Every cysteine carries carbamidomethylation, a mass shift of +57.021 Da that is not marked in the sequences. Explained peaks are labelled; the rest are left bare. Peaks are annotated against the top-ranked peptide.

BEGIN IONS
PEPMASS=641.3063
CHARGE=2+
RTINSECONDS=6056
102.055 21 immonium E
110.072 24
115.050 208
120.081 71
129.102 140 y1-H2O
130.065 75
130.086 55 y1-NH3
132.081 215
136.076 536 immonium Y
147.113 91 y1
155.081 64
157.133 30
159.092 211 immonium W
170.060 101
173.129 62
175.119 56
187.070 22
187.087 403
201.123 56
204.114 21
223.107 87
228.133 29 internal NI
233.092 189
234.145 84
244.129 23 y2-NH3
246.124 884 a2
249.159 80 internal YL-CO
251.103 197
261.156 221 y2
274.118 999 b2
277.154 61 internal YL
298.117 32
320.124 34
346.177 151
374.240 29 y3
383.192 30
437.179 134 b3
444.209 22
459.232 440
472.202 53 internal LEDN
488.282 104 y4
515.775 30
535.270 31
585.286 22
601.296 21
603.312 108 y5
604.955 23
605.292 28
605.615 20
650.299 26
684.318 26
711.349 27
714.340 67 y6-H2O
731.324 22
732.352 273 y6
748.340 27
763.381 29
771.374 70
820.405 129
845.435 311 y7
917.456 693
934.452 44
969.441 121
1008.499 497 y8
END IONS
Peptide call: SWYLEDNINK, almost certain, 99%
Mods: none; Formula: C58H84N14O19; Calculated mass: 1280.6037 Da; Precursor error: -4.4 ppm; Share of listed intensity explained: 55%; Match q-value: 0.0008; Neutral mass: 1280.598 Da; Residues the ladder does not order: S1-W2

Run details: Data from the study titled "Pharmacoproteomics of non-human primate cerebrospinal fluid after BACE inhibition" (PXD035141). Sample species: Macaca mulatta. Proteolysis was carried out with trypsin. Spectra from Q Exactive, fragmentation method HCD.